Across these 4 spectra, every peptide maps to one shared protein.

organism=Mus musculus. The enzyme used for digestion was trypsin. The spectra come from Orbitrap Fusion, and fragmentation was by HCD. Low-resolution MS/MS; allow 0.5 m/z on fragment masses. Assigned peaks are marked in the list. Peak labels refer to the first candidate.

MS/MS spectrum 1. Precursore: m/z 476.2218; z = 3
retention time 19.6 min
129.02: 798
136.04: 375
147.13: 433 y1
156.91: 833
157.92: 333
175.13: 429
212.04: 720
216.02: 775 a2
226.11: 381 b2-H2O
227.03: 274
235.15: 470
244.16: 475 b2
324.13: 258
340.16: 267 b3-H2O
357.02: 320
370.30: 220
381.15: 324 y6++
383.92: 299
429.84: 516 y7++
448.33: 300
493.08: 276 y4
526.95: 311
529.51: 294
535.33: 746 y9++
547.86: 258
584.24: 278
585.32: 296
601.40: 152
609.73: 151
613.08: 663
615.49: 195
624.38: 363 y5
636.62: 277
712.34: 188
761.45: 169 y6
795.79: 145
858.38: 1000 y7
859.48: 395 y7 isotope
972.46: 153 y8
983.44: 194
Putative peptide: NENPNPHMAFQK
Est. probability: 99%

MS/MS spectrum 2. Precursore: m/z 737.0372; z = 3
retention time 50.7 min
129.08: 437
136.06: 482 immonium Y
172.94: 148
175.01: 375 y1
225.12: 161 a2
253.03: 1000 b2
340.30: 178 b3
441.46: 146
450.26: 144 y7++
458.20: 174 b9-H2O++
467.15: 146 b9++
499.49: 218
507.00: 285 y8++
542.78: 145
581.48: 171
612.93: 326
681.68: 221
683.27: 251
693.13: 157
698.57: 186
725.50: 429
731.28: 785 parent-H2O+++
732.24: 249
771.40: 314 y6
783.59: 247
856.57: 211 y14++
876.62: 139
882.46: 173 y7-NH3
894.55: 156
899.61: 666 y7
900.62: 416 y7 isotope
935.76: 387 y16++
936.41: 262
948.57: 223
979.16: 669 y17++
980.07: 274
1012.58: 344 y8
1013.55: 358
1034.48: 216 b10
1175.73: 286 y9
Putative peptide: DHSASFSNSTYLQNQLLKR
Est. probability: 99%

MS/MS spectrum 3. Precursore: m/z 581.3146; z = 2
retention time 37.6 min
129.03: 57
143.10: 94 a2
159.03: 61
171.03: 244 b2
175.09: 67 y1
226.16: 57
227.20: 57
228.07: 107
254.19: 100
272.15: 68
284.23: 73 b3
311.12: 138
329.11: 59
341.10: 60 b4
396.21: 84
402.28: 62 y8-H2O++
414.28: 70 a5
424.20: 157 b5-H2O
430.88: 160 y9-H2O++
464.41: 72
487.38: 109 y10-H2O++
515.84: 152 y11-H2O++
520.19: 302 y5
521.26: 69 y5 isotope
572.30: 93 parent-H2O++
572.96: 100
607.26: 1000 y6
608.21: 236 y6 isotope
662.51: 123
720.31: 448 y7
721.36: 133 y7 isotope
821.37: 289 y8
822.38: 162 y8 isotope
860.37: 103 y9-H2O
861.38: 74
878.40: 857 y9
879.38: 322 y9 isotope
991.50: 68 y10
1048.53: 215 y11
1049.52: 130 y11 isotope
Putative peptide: LGLGTISGNSSR
Est. probability: 99%

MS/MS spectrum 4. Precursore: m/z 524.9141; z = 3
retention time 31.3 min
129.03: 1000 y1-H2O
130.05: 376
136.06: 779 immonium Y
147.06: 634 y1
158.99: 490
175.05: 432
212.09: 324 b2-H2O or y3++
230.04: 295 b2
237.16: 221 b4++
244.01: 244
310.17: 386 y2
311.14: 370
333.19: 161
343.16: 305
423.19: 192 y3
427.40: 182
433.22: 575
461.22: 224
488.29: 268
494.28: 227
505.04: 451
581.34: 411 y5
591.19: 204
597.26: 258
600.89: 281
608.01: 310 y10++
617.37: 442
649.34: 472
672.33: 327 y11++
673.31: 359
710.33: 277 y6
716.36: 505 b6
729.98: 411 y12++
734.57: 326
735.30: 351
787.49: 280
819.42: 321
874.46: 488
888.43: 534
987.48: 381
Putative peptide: NDENRSFEGTLYK
Est. probability: 99%

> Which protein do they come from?
Myotubularin-related protein 13 (Sbf2, E9PXF8).